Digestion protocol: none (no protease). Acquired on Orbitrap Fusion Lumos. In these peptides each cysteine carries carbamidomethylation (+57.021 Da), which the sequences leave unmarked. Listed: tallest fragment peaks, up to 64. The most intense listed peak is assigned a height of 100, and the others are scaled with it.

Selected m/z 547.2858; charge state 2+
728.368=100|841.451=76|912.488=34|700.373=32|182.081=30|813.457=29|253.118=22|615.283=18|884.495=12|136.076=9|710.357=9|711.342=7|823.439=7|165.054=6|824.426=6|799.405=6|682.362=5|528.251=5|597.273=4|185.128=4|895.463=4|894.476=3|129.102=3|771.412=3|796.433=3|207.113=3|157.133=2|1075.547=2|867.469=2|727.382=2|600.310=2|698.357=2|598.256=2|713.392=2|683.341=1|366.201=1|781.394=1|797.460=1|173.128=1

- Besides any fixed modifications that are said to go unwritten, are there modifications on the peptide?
  No reportable modification.

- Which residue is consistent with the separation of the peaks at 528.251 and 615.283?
  Measured gap 87.032 versus residue mass 87.032: a match to serine (S).

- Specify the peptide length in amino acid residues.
  Residues: 10.

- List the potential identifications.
  QGRADSILAY (99%)

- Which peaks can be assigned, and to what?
  136.076: immonium Y
157.133: internal LA-CO
182.081: y1
185.128: internal LA
253.118: y2
366.201: y3
528.251: b5
597.273: b6-H2O
598.256: b6-NH3
615.283: b6
700.373: a7
710.357: b7-H2O
711.342: b7-NH3
728.368: b7
813.457: a8
823.439: b8-H2O
824.426: b8-NH3
841.451: b8
884.495: a9
894.476: b9-H2O
895.463: b9-NH3
912.488: b9

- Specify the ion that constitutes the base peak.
  m/z 728.368, ion b7, the first 7 residues (QGRADSI), charge 1+.